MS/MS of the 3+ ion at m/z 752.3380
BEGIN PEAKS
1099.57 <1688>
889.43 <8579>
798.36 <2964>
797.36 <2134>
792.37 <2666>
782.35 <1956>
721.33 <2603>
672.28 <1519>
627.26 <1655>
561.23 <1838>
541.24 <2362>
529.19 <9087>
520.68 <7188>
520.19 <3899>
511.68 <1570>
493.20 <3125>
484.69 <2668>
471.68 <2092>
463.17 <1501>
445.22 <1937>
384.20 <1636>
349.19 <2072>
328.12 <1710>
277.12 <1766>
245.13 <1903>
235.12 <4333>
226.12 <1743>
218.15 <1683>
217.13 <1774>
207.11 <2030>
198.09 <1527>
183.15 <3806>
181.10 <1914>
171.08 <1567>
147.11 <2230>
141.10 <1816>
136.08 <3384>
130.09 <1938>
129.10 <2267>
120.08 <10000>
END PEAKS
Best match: QSSFEIPDDVPLPAGWEMAK + a calcium ion in place of two protons (+37.947 Da) (site open)
Probability correct: 0.40
Precursor neutral mass: 2253.992 Da
Fragment assignments:
120.08: immonium F
129.10: y1-H2O
130.09: y1-NH3
147.11: y1
198.09: b2-H2O
218.15: y2
226.12: int(PAG)
349.19: y3
445.22: y8(2+)
541.24: int(PAGWE)
561.23: b5-H2O
672.28: int(PAGWEM)
721.33: y6
782.35: y14(2+)
792.37: y7
889.43: y8
1099.57: y10

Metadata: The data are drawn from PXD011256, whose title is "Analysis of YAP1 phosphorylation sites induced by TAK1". The sample was taken from Homo sapiens. Recorded for this sample: strain: HEK293T; material: cells; genotype: Flag-YAP with HA-TAK1 overexpression; extract: anti-Flag immunoprecipitate (YAP). Cleavage enzyme: trypsin. The instrument in this experiment was LTQ Orbitrap Elite; ions were fragmented by HCD.